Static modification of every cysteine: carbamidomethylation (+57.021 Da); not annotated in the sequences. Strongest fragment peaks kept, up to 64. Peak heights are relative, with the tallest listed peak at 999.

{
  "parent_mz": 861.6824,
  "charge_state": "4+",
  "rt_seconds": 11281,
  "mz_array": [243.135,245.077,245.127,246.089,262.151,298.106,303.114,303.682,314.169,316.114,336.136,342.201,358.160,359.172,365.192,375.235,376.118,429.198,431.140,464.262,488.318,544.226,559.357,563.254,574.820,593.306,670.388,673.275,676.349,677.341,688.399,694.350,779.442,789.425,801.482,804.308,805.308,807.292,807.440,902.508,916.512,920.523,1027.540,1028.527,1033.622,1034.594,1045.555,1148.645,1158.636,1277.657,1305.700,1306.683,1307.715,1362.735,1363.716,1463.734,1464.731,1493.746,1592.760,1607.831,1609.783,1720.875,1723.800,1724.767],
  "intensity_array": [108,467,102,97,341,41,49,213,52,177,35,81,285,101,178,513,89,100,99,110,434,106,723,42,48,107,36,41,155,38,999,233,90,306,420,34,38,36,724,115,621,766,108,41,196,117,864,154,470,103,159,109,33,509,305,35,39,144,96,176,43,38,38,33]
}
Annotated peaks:
y2 262.15
y3 375.24
y4 488.32
y5 559.36
y6 688.40
y7 801.48
y8 916.51
y9 1045.56
y10 1158.64
y11 1305.70
y12 1362.74
y13 1493.75
y14 1607.83
y15 1720.88
b3 365.19
b4 464.26
b5 593.31
b6 694.35
b7 807.44
b8 920.52
b9 1033.62
b10 1148.65
b10²⁺ 574.82
b11 1277.66
b13 1463.73
b14 1592.76
b15 1723.80
y2-NH3 245.13
y6-H2O 670.39
y9-H2O 1027.54
y9-NH3 1028.53
b6-H2O 676.35
b7-H2O 789.43
b8-H2O 902.51
a7 779.44
internal-LE 243.14
internal-DE 245.08
internal-NM 246.09
internal-DEA-H2O 298.11
internal-NMG 303.11
internal-IEA 314.17
internal-DEA 316.11
internal-MGF 336.14
internal-ILD 342.20
internal-LDE 358.16
internal-MLN 359.17
internal-DEM 376.12
internal-LDEA 429.20
internal-DEAD 431.14
b13+i 1464.73
Sequences that fit:
- LNHVETLILDEADEMLNMGFLEDIEAIISR	very strong, 99%
PTMs: none | Theoretical neutral mass: 3442.7000 Da | Precursor mass error: +0.1 ppm | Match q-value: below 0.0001 | Residues the ladder does not order: L1-H3, A12-D13, S29-R30

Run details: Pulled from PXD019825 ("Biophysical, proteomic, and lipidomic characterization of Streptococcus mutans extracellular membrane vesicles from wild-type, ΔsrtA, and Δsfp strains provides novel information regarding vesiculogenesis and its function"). The sample under study is from Streptococcus mutans serotype C. Sample conditions: material: cytoplasmic membrane; medium: Terleckyj defined medium; genotype: wild type. The protease used was trypsin. Note that the instrument was Q Exactive HF.